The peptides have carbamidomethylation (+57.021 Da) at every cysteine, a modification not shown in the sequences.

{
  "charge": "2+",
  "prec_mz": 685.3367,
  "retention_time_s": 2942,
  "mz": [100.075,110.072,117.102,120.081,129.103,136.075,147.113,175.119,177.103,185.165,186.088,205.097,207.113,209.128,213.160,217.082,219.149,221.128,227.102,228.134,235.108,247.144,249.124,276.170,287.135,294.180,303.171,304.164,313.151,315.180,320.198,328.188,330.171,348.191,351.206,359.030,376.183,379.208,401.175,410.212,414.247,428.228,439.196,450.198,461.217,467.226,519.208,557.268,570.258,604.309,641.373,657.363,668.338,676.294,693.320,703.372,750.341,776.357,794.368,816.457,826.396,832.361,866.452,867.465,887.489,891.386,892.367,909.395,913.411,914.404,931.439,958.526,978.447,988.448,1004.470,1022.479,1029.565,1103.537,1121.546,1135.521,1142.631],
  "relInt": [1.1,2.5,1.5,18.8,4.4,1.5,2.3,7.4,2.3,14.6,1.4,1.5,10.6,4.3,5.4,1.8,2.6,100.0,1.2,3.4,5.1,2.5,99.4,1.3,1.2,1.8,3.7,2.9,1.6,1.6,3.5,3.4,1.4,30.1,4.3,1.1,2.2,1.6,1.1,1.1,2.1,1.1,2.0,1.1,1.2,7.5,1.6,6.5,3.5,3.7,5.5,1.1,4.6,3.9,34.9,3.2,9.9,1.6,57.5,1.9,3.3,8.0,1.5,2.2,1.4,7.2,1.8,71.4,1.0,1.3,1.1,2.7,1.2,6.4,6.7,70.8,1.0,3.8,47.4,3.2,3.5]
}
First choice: TFVIDTPEYER
Assignment confidence: 0.99
PTMs: none | Calculated mass: 1368.6561 Da | Mass error: +2.0 ppm | Bonds covered: 8 of 10 | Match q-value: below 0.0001 | Taxon: Sordaria macrospora | Precursor neutral mass: 1368.659 Da | Order not fixed by the main ion series: T1-F2, P7-E8
Fragment assignments:
- 120.081: imm. F
- 136.075: imm. Y
- 175.119: y1
- 185.165: int VI-CO
- 213.160: int VI
- 217.082: int DT
- 219.149: int FV-CO
- 221.128: a2
- 227.102: int PE
- 247.144: int FV
- 249.124: b2
- 287.135: y2-NH3
- 304.164: y2
- 320.198: a3
- 328.188: int VID
- 348.191: b3
- 450.198: y3-NH3
- 467.226: y3
- 519.208: int PEYE
- 676.294: y5-NH3
- 693.320: y5
- 776.357: y6-H2O
- 794.368: y6
- 891.386: y7-H2O
- 892.367: y7-NH3
- 909.395: y7
- 1004.470: y8-H2O
- 1022.479: y8
- 1103.537: y9-H2O
- 1121.546: y9

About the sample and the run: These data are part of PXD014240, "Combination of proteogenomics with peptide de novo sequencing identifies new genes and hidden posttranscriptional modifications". Sample: Sordaria macrospora. Recorded for this sample: strain: R19027 (wild type); genotype: wild type; genome: PRJNA391581; material: mycelium; time: 7 days; medium: BMM liquid medium; method: trypsin digestion, pH 8. Protease used: trypsin.